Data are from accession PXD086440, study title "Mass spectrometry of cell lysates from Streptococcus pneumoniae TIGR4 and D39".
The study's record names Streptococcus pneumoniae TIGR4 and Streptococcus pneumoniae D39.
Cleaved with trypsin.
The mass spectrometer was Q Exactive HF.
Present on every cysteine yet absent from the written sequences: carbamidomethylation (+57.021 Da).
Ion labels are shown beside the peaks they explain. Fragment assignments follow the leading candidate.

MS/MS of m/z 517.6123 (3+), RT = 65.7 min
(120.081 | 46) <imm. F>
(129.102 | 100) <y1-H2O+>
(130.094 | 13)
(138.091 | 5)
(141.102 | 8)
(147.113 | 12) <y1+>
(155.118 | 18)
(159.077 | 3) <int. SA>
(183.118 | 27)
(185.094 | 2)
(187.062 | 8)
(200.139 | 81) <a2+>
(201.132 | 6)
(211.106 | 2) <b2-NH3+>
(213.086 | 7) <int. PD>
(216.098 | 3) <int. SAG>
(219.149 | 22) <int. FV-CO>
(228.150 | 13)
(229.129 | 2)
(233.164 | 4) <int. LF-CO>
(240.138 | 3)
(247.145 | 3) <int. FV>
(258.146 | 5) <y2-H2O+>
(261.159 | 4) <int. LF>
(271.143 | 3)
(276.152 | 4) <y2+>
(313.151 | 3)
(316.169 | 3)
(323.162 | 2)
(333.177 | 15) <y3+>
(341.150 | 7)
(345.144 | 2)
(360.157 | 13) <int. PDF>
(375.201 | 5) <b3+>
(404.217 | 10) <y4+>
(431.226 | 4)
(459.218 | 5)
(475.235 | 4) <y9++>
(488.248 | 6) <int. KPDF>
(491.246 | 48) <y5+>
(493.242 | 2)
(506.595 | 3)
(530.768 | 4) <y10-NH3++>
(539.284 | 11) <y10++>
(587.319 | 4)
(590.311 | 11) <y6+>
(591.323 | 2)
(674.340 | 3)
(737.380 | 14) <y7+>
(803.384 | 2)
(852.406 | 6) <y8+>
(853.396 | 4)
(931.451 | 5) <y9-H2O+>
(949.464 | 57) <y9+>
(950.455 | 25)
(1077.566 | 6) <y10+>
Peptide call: NLFVKPDFVSAGEK
Confidence: 99%
Other possibilities: none found
Modified residues: none
Chemical formula: C72H111N17O21
Error: +0.7 ppm
Cleavages seen: 11 of 13
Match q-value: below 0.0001
Measured neutral mass: 1549.815 Da